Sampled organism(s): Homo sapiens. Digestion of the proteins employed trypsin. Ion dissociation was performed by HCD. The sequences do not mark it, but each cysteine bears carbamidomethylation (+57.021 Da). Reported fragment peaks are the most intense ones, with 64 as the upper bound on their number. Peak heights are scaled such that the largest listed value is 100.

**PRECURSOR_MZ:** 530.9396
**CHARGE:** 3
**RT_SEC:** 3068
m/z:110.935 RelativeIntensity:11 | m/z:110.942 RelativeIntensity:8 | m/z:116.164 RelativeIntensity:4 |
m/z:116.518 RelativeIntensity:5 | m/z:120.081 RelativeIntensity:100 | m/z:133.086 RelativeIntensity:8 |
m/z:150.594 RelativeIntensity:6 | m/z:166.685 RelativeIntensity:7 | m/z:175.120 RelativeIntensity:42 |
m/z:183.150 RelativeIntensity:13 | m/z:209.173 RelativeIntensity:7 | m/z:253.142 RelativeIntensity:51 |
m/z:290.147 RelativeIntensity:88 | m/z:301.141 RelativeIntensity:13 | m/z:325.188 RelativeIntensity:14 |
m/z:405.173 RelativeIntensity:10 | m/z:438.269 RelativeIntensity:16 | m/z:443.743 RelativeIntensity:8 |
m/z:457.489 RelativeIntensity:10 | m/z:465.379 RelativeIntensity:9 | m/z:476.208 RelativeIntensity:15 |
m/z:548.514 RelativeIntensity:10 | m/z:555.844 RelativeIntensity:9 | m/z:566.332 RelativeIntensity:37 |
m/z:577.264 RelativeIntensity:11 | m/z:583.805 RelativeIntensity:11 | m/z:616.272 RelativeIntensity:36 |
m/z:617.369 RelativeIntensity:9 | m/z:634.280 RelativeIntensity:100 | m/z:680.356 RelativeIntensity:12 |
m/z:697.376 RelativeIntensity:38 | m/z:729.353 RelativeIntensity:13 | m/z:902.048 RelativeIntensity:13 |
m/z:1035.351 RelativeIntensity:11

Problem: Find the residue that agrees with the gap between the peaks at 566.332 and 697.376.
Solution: The gap amounts to 131.044; the matching residue is methionine (M) at residue mass 131.040.

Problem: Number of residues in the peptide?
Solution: 14 amino acid residues.

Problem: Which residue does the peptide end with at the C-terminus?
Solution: Arginine, i.e. R.

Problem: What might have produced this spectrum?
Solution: PINLQMFIGTADDR
ID confidence: secure, 99%
Other contenders: nothing close

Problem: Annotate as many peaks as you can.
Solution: immonium F (120.081) | y1 (175.120) | a2 (183.150) | y2 (290.147) | b3 (325.188) | y3 (405.173) | b4 (438.269) | y4 (476.208) | b5 (566.332) | y5 (577.264) | y6-H2O (616.272) | y6 (634.280) | b6 (697.376) | y7-H2O (729.353)

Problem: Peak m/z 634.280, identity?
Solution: At m/z 634.280 the ion is y6, which denotes the last 6 residues (GTADDR), charge 1+.